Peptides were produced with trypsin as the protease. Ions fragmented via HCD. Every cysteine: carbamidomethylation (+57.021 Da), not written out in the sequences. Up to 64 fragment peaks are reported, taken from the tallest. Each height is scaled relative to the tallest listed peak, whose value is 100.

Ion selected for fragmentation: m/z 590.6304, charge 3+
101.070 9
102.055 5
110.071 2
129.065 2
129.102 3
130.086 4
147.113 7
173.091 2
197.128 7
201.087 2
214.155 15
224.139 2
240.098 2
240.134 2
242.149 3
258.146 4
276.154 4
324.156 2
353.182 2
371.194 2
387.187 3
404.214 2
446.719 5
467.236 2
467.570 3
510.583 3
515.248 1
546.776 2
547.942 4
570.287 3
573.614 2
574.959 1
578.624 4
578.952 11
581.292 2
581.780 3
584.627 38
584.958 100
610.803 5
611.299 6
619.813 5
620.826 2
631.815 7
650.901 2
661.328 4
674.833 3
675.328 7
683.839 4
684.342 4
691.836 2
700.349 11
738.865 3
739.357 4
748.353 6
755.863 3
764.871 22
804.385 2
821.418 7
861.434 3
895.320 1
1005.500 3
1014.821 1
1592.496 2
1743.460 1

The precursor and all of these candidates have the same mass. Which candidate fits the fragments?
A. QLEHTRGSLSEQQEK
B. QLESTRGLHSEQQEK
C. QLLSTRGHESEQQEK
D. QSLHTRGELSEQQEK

It's A: QLEHTRGSLSEQQEK. The b and y ions that match come to 16 for A, 12 for B, 10 for C and 9 for D.

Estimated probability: 99%
Labelled peaks: 147.113 y(1) +K, 276.154 y(2) +E, 404.214 y(3) +Q, 661.328 y(5) +EQ, 748.353 y(6) +S, 861.434 y(7) +L, 1005.500 y(9) +GS, 581.292 y(10) 2+ +R, 631.815 y(11) 2+ +T, 700.349 y(12) 2+ +H, 467.236 y(12) 3+, 764.871 y(13) 2+ +E, 821.418 y(14) 2+ +L, 547.942 y(14) 3+, 242.149 b(2) +QL, 371.194 b(3) +E, 619.813 b(11) 2+, 683.839 b(12) 2+ +Q, 129.102 y(1)-H2O, 130.086 y(1)-NH3, 258.146 y(2)-H2O, 387.187 y(3)-NH3, 515.248 y(4)-NH3, 691.836 y(12)-NH3 2+, 755.863 y(13)-H2O 2+, 224.139 b(2)-H2O, 353.182 b(3)-H2O, 446.719 b(8)-NH3 2+, 546.776 b(10)-NH3 2+, 610.803 b(11)-H2O 2+, 611.299 b(11)-NH3 2+, 674.833 b(12)-H2O 2+, 675.328 b(12)-NH3 2+, 738.865 b(13)-H2O 2+, 739.357 b(13)-NH3 2+, 101.070 a(1), 214.155 a(2), 584.627 parent-H2O 3+, 584.958 parent-NH3 3+, 102.055 E immonium, 110.071 H immonium, 467.570 y(12) 3+ 13C, 684.342 b(12) 2+ 13C